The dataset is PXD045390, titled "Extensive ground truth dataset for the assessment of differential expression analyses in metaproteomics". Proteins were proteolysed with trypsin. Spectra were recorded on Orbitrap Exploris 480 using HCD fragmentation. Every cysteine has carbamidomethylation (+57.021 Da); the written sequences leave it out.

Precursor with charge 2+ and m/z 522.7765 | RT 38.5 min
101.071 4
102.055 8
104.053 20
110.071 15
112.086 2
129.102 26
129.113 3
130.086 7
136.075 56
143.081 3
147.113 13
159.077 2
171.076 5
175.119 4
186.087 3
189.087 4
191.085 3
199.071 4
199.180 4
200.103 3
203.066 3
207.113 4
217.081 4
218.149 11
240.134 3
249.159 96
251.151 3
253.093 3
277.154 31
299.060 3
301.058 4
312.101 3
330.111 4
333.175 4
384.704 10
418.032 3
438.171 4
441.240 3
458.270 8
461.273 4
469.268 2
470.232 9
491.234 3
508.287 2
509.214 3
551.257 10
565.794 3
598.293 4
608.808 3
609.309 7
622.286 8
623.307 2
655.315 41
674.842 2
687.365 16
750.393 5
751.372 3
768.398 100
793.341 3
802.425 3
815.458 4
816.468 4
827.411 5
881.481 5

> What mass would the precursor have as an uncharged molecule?
1043.538 Da [(m/z − 1.00728) × 2].

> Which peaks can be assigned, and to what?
{"768.398": "y_7", "249.159": "a_2", "136.075": "imm(Y)", "655.315": "y_6", "277.154": "b_2", "129.102": "y_1-H2O", "110.071": "imm(H)", "147.113": "y_1", "218.149": "y_2", "384.704": "y_7^2", "470.232": "y_4", "130.086": "y_1-NH3", "881.481": "y_8", "750.393": "y_7-H2O", "438.171": "internal GQHD", "101.071": "imm(Q)", "598.293": "y_5", "333.175": "y_3", "253.093": "internal HD", "441.240": "y_8^2", "186.087": "internal GQ", "751.372": "y_7-NH3"}

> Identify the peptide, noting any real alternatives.
YIIGQHDAK
Estimated confidence: 99%

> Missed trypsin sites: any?
The peptide contains none.